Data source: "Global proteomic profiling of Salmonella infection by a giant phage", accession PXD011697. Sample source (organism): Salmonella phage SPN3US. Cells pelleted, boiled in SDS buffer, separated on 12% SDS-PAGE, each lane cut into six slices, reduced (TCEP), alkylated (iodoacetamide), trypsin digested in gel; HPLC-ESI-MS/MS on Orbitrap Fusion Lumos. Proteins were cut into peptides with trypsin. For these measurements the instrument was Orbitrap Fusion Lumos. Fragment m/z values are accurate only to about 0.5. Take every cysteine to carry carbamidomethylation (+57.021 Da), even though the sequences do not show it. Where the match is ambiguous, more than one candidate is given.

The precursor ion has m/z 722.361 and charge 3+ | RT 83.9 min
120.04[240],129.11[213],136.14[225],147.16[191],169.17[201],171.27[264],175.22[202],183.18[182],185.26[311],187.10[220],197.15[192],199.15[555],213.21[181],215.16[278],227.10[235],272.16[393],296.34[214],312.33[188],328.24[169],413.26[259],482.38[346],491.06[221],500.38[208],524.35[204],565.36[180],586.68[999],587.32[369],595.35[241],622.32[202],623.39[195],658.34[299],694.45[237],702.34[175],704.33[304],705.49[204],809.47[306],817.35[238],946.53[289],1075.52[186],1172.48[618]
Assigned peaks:
mz,ion
175.22,y1
187.10,a2
197.15,b2-H2O
213.21,b4++
215.16,b2
272.16,y2
312.33,b6++
328.24,b3
500.38,y4
524.35,b5
586.68,y10++
587.32,y5
622.32,y11++
694.45,b7
702.34,y6
809.47,b8
817.35,y7
946.53,y8
1075.52,y9
1172.48,y10
Suggested sequence: VDLPVVADIAPEQ[+0.9840]DDSVEPR
Conf.: near certain, 98%
Other possibilities: none in contention
Mods: deamidation on Q13
Chemical formula: C93H149N23O36
Theoretical neutral mass: 2164.0536 Da
Intensity explained: 54%
Bond coverage: 17 of 19
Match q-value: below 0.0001
Neutral mass: 2164.061 Da